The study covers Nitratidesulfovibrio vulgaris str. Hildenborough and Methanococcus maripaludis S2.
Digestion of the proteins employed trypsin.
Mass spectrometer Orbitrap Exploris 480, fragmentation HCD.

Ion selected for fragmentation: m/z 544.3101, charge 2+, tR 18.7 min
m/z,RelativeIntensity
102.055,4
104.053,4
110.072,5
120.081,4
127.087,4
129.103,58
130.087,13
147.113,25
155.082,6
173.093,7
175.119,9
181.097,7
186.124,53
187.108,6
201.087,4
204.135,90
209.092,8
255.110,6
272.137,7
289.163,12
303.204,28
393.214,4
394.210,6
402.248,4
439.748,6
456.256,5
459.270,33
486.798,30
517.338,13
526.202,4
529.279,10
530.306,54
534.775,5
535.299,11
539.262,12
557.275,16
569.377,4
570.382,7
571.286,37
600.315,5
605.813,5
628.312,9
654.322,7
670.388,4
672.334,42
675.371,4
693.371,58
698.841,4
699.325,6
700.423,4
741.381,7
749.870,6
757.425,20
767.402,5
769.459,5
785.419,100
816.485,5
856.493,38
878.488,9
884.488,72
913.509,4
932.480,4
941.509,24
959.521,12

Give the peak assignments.
y1-H2O (129.103); y1-NH3 (130.087); y1 (147.113); y2-H2O (186.124); y2-NH3 (187.108); y2 (204.135); b2-NH3 (255.110); b2 (272.137); y3 (303.204); b7++ (393.214); b4 (456.256); y9++ (486.798); y5 (517.338); b5 (571.286); b6-H2O (654.322); b6 (672.334); a7 (757.425); b7-H2O (767.402); b7 (785.419); y8 (816.485); a8 (856.493); b8 (884.488); a9 (913.509); b9 (941.509)

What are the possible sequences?
DRLADTLVGK [99%]

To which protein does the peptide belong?
DNA-directed RNA polymerase subunit beta (rpoB, Q727C7, Nitratidesulfovibrio vulgaris), residues 972 to 981.